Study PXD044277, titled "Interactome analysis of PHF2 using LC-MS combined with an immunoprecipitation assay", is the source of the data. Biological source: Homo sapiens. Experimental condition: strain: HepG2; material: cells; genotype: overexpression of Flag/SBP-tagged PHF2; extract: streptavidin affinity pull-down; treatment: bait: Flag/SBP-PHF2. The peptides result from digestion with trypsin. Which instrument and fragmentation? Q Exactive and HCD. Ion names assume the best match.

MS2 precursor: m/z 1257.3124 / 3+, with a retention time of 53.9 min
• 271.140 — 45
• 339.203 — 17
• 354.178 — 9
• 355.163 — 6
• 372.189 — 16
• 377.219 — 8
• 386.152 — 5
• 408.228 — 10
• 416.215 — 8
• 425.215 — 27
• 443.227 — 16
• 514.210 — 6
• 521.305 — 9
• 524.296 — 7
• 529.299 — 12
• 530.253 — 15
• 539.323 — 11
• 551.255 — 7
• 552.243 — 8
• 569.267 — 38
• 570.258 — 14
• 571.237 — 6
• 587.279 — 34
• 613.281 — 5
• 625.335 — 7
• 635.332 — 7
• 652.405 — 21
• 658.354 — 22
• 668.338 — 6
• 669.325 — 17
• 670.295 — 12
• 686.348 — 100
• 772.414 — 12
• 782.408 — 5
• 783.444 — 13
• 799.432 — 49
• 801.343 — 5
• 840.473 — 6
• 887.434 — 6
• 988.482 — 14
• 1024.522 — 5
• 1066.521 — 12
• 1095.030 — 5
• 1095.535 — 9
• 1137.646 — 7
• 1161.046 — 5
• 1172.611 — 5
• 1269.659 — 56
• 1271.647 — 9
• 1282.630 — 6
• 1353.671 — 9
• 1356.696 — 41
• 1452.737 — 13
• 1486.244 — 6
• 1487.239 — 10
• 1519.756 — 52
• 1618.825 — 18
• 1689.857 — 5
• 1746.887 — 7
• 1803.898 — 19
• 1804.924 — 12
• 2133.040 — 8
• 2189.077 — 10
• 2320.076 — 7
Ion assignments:
377.22 → y3
524.30 → y4
625.34 → y5
772.41 → y6
887.43 → y7
988.48 → y8
1172.61 → y10
1269.66 → y11
635.33 → y11^2
1356.70 → y12
1519.76 → y13
1618.83 → y14
1689.86 → y15
1746.89 → y16
1803.90 → y17
1066.52 → y20^2
2189.08 → y21
1095.03 → y21^2
2320.08 → y22
1486.24 → y28^2
271.14 → b2
372.19 → b3
443.23 → b4
530.25 → b5
587.28 → b6
686.35 → b7
799.43 → b8
1137.65 → b11
354.18 → b3-H2O
355.16 → b3-NH3
425.22 → b4-H2O
569.27 → b6-H2O
570.26 → b6-NH3
668.34 → b7-H2O
669.33 → b7-NH3
782.41 → b8-NH3
658.35 → a7
339.20 → internal IPQ
386.15 → internal GPC(cam)A
514.21 → internal PC(cam)AGGA
539.32 → internal PQISL
652.41 → internal PQISLI
1095.54 → y21^2+i
Top candidate: (cam)-NVTASGVIPQISLIMGPC(cam)AGGAVYSPALTDFTFMVK
Match confidence: 0.75